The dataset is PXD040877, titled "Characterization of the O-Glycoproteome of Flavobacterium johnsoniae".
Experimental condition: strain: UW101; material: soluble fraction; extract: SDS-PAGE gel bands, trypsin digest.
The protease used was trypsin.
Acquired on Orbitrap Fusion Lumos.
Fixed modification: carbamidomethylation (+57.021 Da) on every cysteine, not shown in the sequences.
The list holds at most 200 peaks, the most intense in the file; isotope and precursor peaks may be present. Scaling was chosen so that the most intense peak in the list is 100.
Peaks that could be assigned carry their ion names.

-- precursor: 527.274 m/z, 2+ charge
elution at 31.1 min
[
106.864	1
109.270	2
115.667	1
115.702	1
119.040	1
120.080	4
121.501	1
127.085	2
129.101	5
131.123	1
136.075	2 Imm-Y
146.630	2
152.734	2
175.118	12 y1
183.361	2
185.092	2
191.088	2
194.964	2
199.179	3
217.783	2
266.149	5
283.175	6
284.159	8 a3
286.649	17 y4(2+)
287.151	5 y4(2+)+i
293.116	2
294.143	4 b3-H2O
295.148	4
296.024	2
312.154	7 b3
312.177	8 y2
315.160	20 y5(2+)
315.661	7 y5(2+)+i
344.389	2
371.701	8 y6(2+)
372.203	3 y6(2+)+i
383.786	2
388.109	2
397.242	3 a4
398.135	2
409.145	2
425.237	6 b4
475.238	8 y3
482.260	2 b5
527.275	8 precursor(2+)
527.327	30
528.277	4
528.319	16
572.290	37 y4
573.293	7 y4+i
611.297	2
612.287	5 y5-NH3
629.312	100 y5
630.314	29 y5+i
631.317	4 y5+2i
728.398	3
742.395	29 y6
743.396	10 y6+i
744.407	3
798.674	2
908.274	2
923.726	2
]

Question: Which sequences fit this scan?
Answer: [Gln->pyro-Glu]-QSILGPYHR [almost certain, 99%]

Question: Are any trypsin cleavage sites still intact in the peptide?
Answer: Missed cleavages: none.

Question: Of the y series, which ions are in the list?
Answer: y1, y2, y3, y4, y5 and y6.

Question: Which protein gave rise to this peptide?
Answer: AAA ATPase (Fjoh_3041, A5FFF1), residues 853 to 861.

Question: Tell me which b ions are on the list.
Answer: b3, b4 and b5.